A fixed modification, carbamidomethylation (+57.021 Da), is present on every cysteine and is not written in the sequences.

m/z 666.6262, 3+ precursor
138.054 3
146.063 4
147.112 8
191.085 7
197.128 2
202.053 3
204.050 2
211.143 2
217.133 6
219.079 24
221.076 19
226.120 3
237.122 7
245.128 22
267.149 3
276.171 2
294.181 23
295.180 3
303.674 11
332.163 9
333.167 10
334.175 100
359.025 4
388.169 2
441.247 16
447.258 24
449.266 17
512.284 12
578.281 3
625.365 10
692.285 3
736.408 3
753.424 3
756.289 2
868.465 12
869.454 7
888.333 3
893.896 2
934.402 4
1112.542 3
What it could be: {"MSDKDYM(ox)NEDQLAFFK": "75%", "M(ox)SDKDYMNEDQLAFFK": "25%"}
The doubt is over which residue is modified.
Peak annotations for the leading candidate:
b2 219.08
y2 294.18
y3 441.25
y7 868.47
y4 512.28
y5 625.37
y1 147.11
a2 191.09
y6 753.42
y6-NH3 736.41
y2-H2O 276.17

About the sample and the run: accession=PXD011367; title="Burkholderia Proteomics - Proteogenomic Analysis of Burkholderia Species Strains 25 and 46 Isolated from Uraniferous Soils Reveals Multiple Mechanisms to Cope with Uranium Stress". The sample originates from Burkholderia sp. H5.7(2011). Sample conditions: strain: SRS-46; genome: SAMN08567954; material: cells; treatment: untreated (no uranium); dose: 0 µM uranium; time: 1 day; medium: 4 M medium with 0.04% yeast extract. For digestion, trypsin was used. Run on Q Exactive.